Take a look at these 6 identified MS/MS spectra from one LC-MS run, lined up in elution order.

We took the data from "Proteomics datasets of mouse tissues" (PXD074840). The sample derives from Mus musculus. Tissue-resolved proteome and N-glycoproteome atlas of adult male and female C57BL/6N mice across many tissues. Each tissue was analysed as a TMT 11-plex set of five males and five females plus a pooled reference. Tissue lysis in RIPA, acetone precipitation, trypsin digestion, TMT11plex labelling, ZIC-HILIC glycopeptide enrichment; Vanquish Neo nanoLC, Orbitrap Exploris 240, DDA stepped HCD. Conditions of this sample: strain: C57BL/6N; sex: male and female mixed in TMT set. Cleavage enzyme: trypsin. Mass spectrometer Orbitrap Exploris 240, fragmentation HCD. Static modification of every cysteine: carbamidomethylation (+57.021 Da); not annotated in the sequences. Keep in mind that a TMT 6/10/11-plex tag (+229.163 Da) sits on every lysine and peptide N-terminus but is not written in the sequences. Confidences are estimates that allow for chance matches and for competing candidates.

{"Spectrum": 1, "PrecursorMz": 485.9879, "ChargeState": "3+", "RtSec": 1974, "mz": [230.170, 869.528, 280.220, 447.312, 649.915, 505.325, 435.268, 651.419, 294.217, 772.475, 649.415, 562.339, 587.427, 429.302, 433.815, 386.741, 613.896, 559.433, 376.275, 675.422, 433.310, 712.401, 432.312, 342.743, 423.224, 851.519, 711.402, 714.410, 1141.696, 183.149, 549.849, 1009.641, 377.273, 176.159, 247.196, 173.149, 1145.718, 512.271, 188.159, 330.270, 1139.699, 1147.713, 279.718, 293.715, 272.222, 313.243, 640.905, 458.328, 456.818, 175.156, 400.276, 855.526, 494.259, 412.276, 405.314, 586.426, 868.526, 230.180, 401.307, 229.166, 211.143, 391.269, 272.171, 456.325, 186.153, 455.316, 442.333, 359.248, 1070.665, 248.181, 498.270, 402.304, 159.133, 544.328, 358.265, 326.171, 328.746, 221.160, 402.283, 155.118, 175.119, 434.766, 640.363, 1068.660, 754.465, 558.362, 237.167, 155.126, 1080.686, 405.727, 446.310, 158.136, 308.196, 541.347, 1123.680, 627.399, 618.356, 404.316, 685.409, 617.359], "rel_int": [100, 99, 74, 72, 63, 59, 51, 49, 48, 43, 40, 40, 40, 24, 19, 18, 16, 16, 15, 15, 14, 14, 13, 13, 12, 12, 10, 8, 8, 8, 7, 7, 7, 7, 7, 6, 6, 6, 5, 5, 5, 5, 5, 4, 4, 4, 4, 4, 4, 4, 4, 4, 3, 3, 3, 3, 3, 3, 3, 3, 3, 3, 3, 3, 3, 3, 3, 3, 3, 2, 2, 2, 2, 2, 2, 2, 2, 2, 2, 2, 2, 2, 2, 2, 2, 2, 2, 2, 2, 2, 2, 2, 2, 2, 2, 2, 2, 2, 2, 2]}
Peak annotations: 376.275 [y1 +K]; 447.312 [y2 +A]; 562.339 [y3 +D]; 675.422 [y4 +L]; 772.475 [y5 +P]; 386.741 [y5(2+)]; 869.528 [y6 +P]; 435.268 [y6(2+)]; 587.427 [b1 +K]; 294.217 [b1(2+)]; 342.743 [b2(2+) +P]; 391.269 [b3(2+) +P]; 1009.641 [b5 +LD]; 505.325 [b5(2+)]; 1080.686 [b6 +A]; 358.265 [y1-H2O]; 359.248 [y1-NH3]; 429.302 [y2-H2O]; 544.328 [y3-H2O]; 754.465 [y5-H2O]; 851.519 [y6-H2O]; 559.433 [a1]; 183.149 [internal PL-CO]; 211.143 [internal PL]; 308.196 [internal PPL]; 326.171 [internal PLD]; 423.224 [internal PPLD]; 494.259 [internal PPLDA]; 230.170 [whole tag]
Leading candidate: KPPLDAK (confident, 99%)
Elemental formula: C59[13C]12H121N12[15N]3O16
Bonds covered: 6 of 6

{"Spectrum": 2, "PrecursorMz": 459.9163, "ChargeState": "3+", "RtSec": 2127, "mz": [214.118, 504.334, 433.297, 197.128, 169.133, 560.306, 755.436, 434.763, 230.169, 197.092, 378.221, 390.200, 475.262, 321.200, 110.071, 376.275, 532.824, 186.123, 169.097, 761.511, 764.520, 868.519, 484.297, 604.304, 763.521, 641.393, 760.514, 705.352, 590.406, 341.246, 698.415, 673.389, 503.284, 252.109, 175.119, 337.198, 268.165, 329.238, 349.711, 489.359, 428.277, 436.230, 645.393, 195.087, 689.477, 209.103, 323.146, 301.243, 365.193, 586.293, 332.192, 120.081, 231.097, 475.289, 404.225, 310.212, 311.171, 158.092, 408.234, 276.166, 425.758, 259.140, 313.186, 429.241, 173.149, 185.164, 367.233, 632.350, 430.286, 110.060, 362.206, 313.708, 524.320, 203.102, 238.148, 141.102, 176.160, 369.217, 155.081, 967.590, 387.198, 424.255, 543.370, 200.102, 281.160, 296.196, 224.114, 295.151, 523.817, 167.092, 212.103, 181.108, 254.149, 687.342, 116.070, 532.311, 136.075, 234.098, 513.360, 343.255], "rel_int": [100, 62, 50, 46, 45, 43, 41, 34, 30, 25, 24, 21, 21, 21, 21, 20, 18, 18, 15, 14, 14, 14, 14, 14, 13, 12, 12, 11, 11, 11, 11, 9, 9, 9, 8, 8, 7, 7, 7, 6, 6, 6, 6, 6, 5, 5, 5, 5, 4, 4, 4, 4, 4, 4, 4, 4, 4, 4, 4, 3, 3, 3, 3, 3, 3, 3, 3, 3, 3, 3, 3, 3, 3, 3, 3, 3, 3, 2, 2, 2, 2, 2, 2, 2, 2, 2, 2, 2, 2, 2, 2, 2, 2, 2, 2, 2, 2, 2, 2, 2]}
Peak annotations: 175.119 [y1 +R]; 276.166 [y2 +T]; 404.225 [y3 +Q]; 475.262 [y4 +A]; 604.304 [y5 +E]; 705.352 [y6 +T]; 390.200 [b1 +C]; 503.284 [b2 +L]; 560.306 [b3 +G]; 673.389 [b4 +L]; 158.092 [y1-NH3]; 259.140 [y2-NH3]; 387.198 [y3-NH3]; 586.293 [y5-H2O]; 687.342 [y6-H2O]; 362.206 [a1]; 475.289 [a2]; 532.311 [a3]; 645.393 [a4]; 230.169 [whole tag]
Leading candidate: CLGLTEAQTR (confident, 99%)
Elemental formula: C54[13C]4H101N16[15N]O19S
Bonds covered: 9 of 9

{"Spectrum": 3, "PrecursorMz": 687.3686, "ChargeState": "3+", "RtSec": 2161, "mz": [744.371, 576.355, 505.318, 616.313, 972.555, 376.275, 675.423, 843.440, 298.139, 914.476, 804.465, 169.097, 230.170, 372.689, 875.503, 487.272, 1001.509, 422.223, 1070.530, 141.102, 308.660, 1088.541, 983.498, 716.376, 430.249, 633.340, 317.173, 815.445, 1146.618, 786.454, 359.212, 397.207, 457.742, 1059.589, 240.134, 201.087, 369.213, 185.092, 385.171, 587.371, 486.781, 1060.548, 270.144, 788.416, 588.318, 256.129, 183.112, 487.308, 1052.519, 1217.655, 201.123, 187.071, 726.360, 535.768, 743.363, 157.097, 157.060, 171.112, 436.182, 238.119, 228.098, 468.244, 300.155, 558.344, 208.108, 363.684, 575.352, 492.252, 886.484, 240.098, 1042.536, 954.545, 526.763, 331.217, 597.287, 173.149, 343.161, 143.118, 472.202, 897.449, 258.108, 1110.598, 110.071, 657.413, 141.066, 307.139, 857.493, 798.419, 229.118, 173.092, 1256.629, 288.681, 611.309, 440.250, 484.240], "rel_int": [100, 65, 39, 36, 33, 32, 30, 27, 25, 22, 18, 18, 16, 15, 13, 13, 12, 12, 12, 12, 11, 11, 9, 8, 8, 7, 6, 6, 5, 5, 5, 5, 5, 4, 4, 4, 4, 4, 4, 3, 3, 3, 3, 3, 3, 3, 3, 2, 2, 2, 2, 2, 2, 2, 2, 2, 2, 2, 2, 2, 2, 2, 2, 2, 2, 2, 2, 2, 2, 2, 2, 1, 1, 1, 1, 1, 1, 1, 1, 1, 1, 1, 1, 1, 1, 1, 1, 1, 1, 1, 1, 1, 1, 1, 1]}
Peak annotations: 376.275 [y1 +K]; 505.318 [y2 +E]; 576.355 [y3 +A]; 288.681 [y3(2+)]; 675.423 [y4 +V]; 804.465 [y5 +E]; 875.503 [y6 +A]; 972.555 [y7 +P]; 486.781 [y7(2+)]; 1059.589 [y8 +S]; 1146.618 [y9 +S]; 1217.655 [y10 +A]; 359.212 [b1 +E]; 430.249 [b2 +A]; 487.272 [b3 +G]; 616.313 [b4 +E]; 744.371 [b5 +Q]; 843.440 [b6 +V]; 914.476 [b7 +A]; 1001.509 [b8 +S]; 1088.541 [b9 +S]; 1256.629 [b11 +PA]; 487.308 [y2-H2O]; 558.344 [y3-H2O]; 657.413 [y4-H2O]; 786.454 [y5-H2O]; 857.493 [y6-H2O]; 954.545 [y7-H2O]; 726.360 [b5-H2O]; 897.449 [b7-NH3]; 983.498 [b8-H2O]; 1070.530 [b9-H2O]; 331.217 [a1]; 588.318 [a4]; 716.376 [a5]; 815.445 [a6]; 886.484 [a7]; 1060.548 [a9]; 141.102 [internal PA-CO]; 143.118 [internal VA-CO]; 157.097 [internal SP-CO]; 169.097 [internal PA]; 171.112 [internal VA]; 173.092 [internal AE-CO]; 185.092 [internal SP]; 187.071 [internal GE]; 201.087 [internal AE]; 201.123 [internal EV-CO]; 229.118 [internal EV]; 238.119 [internal SPA-H2O]; 240.098 [internal EQ-H2O]; 256.129 [internal SPA]; 258.108 [internal EQ]; 298.139 [internal PAE]; 300.155 [internal AEV]; 343.161 [internal ASSP]; 385.171 [internal SPAE]; 397.207 [internal PAEV]; 468.244 [internal PAEVA]; 597.287 [internal PAEVAE]; 230.170 [whole tag]
Leading candidate: EAGEQVASSPAEVAEK (confident, 99%)
Elemental formula: C82[13C]8H148N20[15N]2O32
Bonds covered: 15 of 15

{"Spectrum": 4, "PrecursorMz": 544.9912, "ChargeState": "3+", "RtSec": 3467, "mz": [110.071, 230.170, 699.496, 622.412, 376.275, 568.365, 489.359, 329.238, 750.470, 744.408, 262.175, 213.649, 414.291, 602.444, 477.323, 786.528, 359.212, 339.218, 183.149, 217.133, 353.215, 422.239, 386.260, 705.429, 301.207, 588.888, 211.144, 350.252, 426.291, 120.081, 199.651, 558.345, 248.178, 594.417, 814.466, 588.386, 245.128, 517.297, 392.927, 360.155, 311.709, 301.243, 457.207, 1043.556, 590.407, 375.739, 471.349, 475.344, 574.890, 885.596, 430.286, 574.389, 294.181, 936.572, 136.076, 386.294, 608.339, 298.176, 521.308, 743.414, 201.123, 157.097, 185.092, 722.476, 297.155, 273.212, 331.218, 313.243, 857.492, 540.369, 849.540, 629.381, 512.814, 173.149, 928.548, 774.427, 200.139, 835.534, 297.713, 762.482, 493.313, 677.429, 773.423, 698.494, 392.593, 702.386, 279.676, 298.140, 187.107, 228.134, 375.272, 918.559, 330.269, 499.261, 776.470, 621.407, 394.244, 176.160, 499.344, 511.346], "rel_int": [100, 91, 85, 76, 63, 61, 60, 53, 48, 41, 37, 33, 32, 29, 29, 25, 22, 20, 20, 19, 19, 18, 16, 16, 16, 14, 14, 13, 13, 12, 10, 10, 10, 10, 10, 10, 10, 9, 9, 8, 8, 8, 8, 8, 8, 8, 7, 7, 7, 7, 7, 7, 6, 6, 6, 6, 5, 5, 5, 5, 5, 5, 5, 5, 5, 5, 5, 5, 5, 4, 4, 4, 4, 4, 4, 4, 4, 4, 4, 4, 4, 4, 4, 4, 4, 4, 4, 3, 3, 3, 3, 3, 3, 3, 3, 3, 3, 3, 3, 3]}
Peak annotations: 376.275 [y1 +K]; 477.323 [y2 +T]; 590.407 [y3 +I]; 705.429 [y4 +D]; 776.470 [y5 +A]; 359.212 [y8(3+) +ADL]; 430.286 [b2 +SL]; 558.345 [b3 +Q]; 629.381 [b4 +A]; 744.408 [b5 +D]; 857.492 [b6 +L]; 1043.556 [b8 +AD]; 230.170 [whole tag]
Leading candidate: SLQADLADITK (fairly confident, 90%)
Elemental formula: C66[13C]8H127N15[15N]2O23
Bonds covered: 9 of 10
Further peaks fit a co-eluting peptide: VPPVQVSPLIK [z=3] - 426.291 [b2]; 489.359 [y2]; 602.444 [y3]; 622.412 [b4]; 699.496 [y4]; 750.470 [b5]; 786.528 [y5]; 849.540 [b6]; 885.596 [y6]; 936.572 [b7]

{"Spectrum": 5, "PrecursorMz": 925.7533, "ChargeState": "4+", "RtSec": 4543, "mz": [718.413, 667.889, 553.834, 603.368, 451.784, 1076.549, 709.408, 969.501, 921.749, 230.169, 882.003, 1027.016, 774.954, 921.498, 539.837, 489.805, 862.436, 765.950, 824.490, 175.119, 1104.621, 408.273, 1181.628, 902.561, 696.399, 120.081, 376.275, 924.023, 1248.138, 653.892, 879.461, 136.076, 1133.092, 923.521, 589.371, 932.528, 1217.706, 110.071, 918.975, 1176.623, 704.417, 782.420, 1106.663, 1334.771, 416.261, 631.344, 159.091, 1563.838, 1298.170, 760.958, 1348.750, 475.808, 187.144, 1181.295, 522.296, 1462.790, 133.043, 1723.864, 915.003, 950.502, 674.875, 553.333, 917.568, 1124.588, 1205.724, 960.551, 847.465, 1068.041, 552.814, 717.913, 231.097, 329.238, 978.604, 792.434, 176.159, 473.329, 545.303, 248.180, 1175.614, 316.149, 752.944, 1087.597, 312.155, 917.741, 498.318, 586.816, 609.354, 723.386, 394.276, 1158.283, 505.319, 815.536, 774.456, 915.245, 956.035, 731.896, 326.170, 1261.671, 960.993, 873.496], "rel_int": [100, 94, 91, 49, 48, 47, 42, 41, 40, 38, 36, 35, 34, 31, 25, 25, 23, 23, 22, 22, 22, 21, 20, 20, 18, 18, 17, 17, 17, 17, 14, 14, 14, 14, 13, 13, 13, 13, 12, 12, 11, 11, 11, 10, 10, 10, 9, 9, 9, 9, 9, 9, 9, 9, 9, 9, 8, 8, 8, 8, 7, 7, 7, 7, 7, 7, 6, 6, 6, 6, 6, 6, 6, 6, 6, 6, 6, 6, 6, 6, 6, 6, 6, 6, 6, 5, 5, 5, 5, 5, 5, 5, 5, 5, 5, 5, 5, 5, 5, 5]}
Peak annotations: 175.119 [y1 +R]; 416.261 [y3 +QL]; 545.303 [y4 +E]; 902.561 [y5 +K]; 451.784 [y5(2+)]; 1104.621 [y7 +SD]; 552.814 [y7(2+)]; 1217.706 [y8 +L]; 609.354 [y8(2+)]; 1348.750 [y9 +M]; 674.875 [y9(2+)]; 1462.790 [y10 +N]; 731.896 [y10(2+)]; 1563.838 [y11 +T]; 782.420 [y11(2+)]; 1723.864 [y12 +C]; 862.436 [y12(2+)]; 918.975 [y13(2+) +L]; 969.501 [y14(2+) +T]; 1027.016 [y15(2+) +D]; 1076.549 [y16(2+) +V]; 1133.092 [y17(2+) +I]; 1248.138 [y19(2+) +ET]; 1124.588 [y24(3+)]; 329.238 [b1 +V]; 815.536 [b3 +KE]; 408.273 [b3(2+)]; 978.604 [b4 +Y]; 489.805 [b4(2+)]; 1106.663 [b5 +Q]; 553.834 [b5(2+)]; 1205.724 [b6 +V]; 603.368 [b6(2+)]; 1334.771 [b7 +E]; 667.889 [b7(2+)]; 718.413 [b8(2+) +T]; 774.954 [b9(2+) +I]; 824.490 [b10(2+) +V]; 882.003 [b11(2+) +D]; 932.528 [b12(2+) +T]; 1176.623 [b16(2+)]; 1087.597 [y7-NH3]; 723.386 [y10-NH3(2+)]; 960.993 [y14-NH3(2+)]; 1068.041 [y16-NH3(2+)]; 709.408 [b8-H2O(2+)]; 765.950 [b9-H2O(2+)]; 873.496 [b11-NH3(2+)]; 923.521 [b12-H2O(2+)]; 921.498 [p-NH3(4+)]; 231.097 [internal ET]; 316.149 [internal VDT]; 133.043 [imm. C(cam)]; 136.076 [imm. Y]; 230.169 [whole tag]; 921.749 [p-NH3(4+) M+1]; 924.023 [b12-H2O(2+) M+1]
Leading candidate: VKEYQVETIVDTLCTNMLSDKEQLR (confident, 99%)
Elemental formula: C152[13C]12H274N37[15N]3O51S2
Bonds covered: 21 of 24

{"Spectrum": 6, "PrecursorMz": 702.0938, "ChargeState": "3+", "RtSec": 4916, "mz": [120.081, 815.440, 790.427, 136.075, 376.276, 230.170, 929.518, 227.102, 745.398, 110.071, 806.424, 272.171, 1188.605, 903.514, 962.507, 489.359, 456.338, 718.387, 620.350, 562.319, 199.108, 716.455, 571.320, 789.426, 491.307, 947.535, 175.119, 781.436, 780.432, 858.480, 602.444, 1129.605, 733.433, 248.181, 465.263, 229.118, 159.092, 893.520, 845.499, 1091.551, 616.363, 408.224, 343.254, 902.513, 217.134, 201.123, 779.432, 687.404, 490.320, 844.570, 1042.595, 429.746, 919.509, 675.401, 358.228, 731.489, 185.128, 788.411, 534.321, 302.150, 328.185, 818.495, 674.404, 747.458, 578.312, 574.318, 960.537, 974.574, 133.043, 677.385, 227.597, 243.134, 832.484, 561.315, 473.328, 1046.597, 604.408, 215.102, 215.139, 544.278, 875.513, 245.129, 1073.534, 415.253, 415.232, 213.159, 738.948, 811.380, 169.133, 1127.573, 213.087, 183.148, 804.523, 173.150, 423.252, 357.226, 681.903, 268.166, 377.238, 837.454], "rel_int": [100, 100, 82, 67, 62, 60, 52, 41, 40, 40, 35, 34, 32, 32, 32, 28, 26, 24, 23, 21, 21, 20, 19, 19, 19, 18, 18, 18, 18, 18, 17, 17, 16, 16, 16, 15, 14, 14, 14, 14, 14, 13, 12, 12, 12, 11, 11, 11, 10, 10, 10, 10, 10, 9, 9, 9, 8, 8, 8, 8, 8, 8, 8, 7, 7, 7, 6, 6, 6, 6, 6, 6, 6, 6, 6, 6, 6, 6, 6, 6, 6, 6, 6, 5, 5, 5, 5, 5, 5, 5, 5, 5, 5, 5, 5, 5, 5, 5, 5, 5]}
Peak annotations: 376.276 [y1 +K]; 489.359 [y2 +I]; 602.444 [y3 +L]; 731.489 [y4 +E]; 844.570 [y5 +L]; 343.254 [b1 +L]; 456.338 [b2 +L]; 716.455 [b4 +PY]; 845.499 [b5 +E]; 1129.605 [b8-H2O]; 136.075 [imm. Y]; 230.170 [whole tag]
Leading candidate: LLPYEQSSLLELIK (confident, 99%)
Elemental formula: C93[13C]8H168N18[15N]2O27
Bonds covered: 9 of 13